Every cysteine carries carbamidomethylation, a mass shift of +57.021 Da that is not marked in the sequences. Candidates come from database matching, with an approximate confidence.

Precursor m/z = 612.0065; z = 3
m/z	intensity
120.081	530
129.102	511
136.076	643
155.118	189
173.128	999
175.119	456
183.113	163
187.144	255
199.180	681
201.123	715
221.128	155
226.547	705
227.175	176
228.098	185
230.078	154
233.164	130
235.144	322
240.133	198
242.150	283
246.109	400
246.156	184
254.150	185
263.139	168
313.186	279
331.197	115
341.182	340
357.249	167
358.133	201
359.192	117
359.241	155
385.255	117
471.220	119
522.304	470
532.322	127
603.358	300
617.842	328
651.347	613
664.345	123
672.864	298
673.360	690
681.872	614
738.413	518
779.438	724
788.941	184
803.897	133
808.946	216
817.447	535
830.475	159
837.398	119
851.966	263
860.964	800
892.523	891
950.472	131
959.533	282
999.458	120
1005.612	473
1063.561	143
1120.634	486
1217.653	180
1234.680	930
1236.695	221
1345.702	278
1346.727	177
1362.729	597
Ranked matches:
- LSGTIQNDILKEYIAR [99%]
Formula: C81H136N22O26; Calculated monoisotopic mass: 1832.9996 Da; Precursor error: -1.1 ppm; Share of listed intensity explained: 73%; Cleavages seen: 15 of 15
Peaks accounted for:
175.119	y1
246.156	y2
359.241	y3
522.304	y4
651.347	y5
779.438	y6
892.523	y7
1005.612	y8
1120.634	y9
1234.680	y10
617.842	y10 2+
1362.729	y11
681.872	y11 2+
738.413	y12 2+
788.941	y13 2+
817.447	y14 2+
860.964	y15 2+
201.123	b2
359.192	b4
1217.653	y10-NH3
1345.702	y11-NH3
672.864	y11-H2O 2+
673.360	y11-NH3 2+
851.966	y15-H2O 2+
183.113	b2-H2O
240.133	b3-H2O
341.182	b4-H2O
173.128	a2
331.197	a4
199.180	int. IL-CO
227.175	int. IL
228.098	int. SGT-H2O
230.078	int. ND
242.150	int. IQ
246.109	int. SGT
358.133	int. QND
471.220	int. IQND
136.076	imm Y

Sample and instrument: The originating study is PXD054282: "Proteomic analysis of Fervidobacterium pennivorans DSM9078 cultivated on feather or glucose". This one is from Fervidobacterium pennivorans DSM 9078. Recorded for this sample: strain: DSM 9078; genome: CP003260. Proteolytic enzyme: trypsin. Run on Orbitrap Exploris 480.